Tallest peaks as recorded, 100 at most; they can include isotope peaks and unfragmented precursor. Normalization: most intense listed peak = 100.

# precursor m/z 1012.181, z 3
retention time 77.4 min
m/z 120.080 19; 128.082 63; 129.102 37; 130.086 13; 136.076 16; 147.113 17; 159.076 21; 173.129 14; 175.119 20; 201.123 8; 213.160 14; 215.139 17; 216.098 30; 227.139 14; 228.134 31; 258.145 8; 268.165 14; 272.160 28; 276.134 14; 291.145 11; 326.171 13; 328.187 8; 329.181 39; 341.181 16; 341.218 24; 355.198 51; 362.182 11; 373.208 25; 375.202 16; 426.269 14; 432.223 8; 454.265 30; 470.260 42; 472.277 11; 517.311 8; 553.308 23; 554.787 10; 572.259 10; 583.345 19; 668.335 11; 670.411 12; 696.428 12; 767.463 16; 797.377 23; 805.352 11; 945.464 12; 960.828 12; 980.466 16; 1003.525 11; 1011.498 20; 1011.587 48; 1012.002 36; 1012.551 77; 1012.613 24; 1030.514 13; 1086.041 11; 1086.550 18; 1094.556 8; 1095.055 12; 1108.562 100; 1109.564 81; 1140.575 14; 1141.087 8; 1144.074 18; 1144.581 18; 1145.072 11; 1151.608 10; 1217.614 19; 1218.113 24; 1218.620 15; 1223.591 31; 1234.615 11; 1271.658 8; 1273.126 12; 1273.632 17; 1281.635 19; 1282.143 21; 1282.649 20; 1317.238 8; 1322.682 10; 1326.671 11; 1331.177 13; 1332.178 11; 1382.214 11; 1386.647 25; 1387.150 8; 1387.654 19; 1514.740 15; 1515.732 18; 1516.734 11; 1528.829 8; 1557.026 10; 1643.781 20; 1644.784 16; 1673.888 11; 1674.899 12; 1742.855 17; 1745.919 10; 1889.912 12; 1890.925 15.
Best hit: SALTVQFVQGIFVEKYDPTIEDSYRK with an M+1 precursor
Posterior probability: 0.90
Calculated monoisotopic mass: 3032.5495 Da
Explained intensity: 60%
Bonds covered: 19 of 25
Order not fixed by the main ion series: S1-A2, G10-I11, P18-I20, S23-R25
Fragment matches: immonium F (120.080) | y1-18 (129.102) | y1-17 (130.086) | immonium Y (136.076) | y1 (147.113) | b2 (159.076) | TV-28 internal (173.129) | TV internal (201.123) | LT internal (215.139) | VQ internal (228.134) | EK internal (258.145) | b3 (272.160) | QF internal (276.134) | TVQ internal (329.181) | b4-18 (355.198) | b4 (373.208) | VQF internal (375.202) | FVQG internal (432.223) | b5-18 (454.265) | b5 (472.277) | y4 (553.308) | y9^2 (554.787) | y5 (668.335) | y6 (797.377) | y15^2 (945.464) | b18-17^2 (1003.525) | y17^2 (1030.514) | y18-17^2 (1086.041) | y18-17^2+i (1086.550) | y18^2 (1094.556) | y18^2+i (1095.055) | y9 (1108.562) | y9+i (1109.564) | y19^2 (1144.074) | y19^2+i (1144.581) | y20^2 (1217.614) | y20^2+i (1218.113) | y20^2+2i (1218.620) | y10 (1223.591) | y21-17^2 (1273.126) | y21-17^2+i (1273.632) | y21^2 (1281.635) | y21^2+i (1282.143) | y21^2+2i (1282.649) | y22-17^2 (1322.682) | y22^2 (1331.177) | y11 (1386.647) | y11+i (1387.654) | y12 (1514.740) | y12+i (1515.732) | y12+2i (1516.734) | y13 (1643.781) | y13+i (1644.784) | y14 (1742.855) | y15 (1889.912) | y15+i (1890.925)

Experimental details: The specimen is from Homo sapiens. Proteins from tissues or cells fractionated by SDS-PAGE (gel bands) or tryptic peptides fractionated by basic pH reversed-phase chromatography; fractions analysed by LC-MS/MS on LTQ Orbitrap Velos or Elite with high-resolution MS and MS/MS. Proteins were subjected to digestion with trypsin. Fragmentation by HCD.